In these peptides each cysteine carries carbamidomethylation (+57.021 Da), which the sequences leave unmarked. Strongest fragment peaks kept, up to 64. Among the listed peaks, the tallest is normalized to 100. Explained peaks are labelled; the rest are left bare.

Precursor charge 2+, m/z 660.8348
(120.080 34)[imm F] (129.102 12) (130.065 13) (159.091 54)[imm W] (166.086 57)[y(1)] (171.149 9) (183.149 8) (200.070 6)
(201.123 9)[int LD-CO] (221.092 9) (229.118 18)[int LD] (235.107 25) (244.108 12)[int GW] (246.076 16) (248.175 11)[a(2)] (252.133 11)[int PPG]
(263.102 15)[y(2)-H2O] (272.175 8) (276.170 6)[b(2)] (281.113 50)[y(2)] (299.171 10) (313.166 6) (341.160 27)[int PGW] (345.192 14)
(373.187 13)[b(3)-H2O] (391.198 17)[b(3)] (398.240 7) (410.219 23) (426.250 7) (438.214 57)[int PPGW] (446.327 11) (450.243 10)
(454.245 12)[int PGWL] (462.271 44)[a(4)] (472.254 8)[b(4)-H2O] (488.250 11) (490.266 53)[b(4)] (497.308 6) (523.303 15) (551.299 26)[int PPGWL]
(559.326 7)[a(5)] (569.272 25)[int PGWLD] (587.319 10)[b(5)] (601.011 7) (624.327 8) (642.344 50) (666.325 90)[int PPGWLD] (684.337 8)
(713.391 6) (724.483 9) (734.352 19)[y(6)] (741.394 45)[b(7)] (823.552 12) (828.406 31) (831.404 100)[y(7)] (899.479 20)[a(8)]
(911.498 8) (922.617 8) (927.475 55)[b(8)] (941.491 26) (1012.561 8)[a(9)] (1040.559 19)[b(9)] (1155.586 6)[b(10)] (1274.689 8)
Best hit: KFDVPPGWLDF (confident)
Elemental formula: C66H89N13O16; Precursor mass error: +0.0 ppm; Share of listed intensity explained: 70%; Cleavages seen: 8 of 10; Protein: C-type lectin domain-containing protein (clec-79, Q20528); Position in protein: 401-411; Observed mass: 1319.655 Da

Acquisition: Organism of origin: Caenorhabditis elegans. Conditions of this sample: strain: syp-4::ha(ie29); gfp::cosa-1(meIs8); genotype: HA-tagged SYP-4, GFP-tagged COSA-1; material: meiotic nuclei from germline; time: young adult (48 hours after L1); medium: peptone-enriched nematode growth medium with E. coli OP50; treatment: bait: anti-HA antibody (SYP-4::HA); extract: anti-HA immunoprecipitation, in-gel digestion. Digest: chymotrypsin.